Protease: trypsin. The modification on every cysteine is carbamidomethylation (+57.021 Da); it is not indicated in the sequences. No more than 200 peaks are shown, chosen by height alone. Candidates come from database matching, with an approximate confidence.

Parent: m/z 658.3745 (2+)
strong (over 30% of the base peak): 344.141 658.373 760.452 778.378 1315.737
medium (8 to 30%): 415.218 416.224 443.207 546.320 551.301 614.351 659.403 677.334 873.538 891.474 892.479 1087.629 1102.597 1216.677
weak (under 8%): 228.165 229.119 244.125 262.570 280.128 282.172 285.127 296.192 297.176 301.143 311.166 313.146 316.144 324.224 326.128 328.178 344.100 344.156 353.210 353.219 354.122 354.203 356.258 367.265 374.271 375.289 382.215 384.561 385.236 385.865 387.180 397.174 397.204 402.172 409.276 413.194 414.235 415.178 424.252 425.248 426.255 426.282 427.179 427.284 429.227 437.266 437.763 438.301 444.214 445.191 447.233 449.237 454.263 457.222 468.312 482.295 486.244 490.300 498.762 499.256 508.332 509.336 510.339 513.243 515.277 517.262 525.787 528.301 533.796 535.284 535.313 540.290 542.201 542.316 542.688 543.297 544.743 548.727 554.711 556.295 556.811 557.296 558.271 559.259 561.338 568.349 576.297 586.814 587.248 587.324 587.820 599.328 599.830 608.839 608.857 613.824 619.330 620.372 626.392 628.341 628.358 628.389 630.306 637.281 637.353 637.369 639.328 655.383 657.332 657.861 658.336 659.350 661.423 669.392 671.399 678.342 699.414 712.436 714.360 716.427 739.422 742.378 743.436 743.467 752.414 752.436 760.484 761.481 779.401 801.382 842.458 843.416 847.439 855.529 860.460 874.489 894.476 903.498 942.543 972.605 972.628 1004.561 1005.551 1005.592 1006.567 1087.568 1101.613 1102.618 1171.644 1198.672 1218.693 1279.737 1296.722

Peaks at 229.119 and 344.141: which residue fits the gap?
Gap of 115.022 observed, consistent with residue mass 115.027 for aspartate (D).

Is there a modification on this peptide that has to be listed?
No, none to report.

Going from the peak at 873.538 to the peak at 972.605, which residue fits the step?
Between the peaks lies a gap of 99.067, matching valine (V), for which the residue mass is 99.068.

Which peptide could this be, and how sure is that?
VEDVLTLGDKVK 99%

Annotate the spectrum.
1315.737 precursor
658.373 precursor^2
760.452 y7
344.141 b3
873.538 y8
1087.629 y10
546.320 y5
415.218 a4
1216.677 y11
443.207 b4
972.605 y9
608.839 y11^2
444.214 b4 isotope
599.830 y11-18^2
556.295 b5
414.235 LGDK internal
639.328 b6-18
528.301 y5-18
374.271 y3
535.313 y10-18^2
326.128 b3-18
437.266 y8^2
229.119 b2
316.144 a3
743.436 y7-17
855.529 y8-18
1198.672 y11-18
752.414 b7-18

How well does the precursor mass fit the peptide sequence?
The theoretical value, m/z 658.3770, yields a relative error of -3.8 ppm.